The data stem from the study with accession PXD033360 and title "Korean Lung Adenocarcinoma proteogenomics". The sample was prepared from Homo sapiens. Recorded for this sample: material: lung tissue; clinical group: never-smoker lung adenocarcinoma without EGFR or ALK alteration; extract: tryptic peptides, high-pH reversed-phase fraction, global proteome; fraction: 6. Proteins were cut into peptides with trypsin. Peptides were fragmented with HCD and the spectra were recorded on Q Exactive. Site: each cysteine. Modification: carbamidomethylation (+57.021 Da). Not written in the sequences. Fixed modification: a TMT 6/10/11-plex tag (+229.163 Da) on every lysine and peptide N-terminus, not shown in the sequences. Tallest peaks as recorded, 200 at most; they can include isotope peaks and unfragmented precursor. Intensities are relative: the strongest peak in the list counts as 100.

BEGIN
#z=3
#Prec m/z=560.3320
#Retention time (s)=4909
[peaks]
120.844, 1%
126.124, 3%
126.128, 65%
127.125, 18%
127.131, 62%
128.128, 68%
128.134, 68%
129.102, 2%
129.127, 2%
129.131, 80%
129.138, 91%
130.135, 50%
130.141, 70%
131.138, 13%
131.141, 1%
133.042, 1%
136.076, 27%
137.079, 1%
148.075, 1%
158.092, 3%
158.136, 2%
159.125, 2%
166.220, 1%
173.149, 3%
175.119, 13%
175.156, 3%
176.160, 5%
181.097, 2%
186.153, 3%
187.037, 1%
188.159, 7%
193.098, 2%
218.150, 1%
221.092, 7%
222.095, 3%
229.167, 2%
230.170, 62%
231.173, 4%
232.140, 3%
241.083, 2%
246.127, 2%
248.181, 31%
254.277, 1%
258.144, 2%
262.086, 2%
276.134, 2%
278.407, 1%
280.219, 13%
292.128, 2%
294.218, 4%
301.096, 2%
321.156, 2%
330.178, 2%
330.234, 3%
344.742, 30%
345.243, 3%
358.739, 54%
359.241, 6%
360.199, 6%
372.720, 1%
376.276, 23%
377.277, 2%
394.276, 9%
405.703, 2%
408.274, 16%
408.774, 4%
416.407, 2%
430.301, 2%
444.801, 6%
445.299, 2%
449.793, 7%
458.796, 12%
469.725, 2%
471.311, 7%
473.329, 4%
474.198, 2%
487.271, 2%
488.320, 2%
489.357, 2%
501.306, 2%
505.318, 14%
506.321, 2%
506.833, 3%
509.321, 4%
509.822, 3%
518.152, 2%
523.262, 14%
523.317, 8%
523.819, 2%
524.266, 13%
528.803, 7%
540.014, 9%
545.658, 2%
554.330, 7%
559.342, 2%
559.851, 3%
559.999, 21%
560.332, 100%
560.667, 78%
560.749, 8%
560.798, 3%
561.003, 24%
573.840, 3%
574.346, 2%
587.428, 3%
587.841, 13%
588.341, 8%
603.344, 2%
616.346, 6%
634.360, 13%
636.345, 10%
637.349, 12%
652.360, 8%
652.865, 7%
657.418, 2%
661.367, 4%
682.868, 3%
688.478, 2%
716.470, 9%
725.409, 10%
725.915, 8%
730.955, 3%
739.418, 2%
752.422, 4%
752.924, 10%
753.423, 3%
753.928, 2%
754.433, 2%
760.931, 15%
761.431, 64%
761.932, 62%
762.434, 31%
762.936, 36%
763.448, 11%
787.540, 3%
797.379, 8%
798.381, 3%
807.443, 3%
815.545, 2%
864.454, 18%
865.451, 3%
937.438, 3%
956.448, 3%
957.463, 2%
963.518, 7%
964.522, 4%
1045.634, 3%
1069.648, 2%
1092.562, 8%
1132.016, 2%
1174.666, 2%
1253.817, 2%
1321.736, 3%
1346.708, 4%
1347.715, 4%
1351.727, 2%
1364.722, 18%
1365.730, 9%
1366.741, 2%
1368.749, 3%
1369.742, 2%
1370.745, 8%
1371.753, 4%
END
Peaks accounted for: 126.12: tag reporter, 126.13: tag reporter, 127.13: tag reporter, 127.13: tag reporter, 128.13: tag reporter, 128.13: tag reporter, 129.13: tag reporter, 129.13: tag reporter, 129.14: tag reporter, 130.14: tag reporter, 130.14: tag reporter, 131.14: tag reporter, 131.14: tag reporter, 230.17: tag ion, 231.17: tag ion 13C, 294.22: b1 2+, 358.74: b2 2+, 359.24: b2 2+ 13C, 376.28: y1, 377.28: y1 13C, 408.27: b3 2+, 408.77: b3 2+ 13C, 449.79: b4-H2O 2+, 458.80: b4 2+, 505.32: y2, 506.32: y2 13C, 523.32: b5 2+, 523.82: b5 2+ 13C, 554.33: parent-H2O 3+, 560.33: parent 3+, 560.67: parent 3+ 13C, 561.00: parent 3+ 13C2, 587.43: b1, 587.84: b6 2+, 588.34: b6 2+ 13C, 616.35: y3-H2O, 634.36: y3, 652.36: b7 2+, 652.87: b7 2+ 13C, 688.48: a2, 716.47: b2, 787.54: a3, 815.55: b3, 864.45: y5, 865.45: y5 13C, 963.52: y6, 964.52: y6 13C, 1045.63: b5, 1092.56: y7, 1174.67: b6
ID: KEVTEEEK [near certain]
Modifications: only the fixed ones; Chemical formula: C65[13C]12H130N13[15N]3O24; Theoretical neutral mass: 1677.9758 Da; Matched intensity: 61%; Cleavages seen: 7 of 7; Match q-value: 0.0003; From protein: Histone deacetylase 1 (HDAC1, Q13547); Organism: Homo sapiens; Neutral mass: 1677.974 Da; Stretches of unproven order: none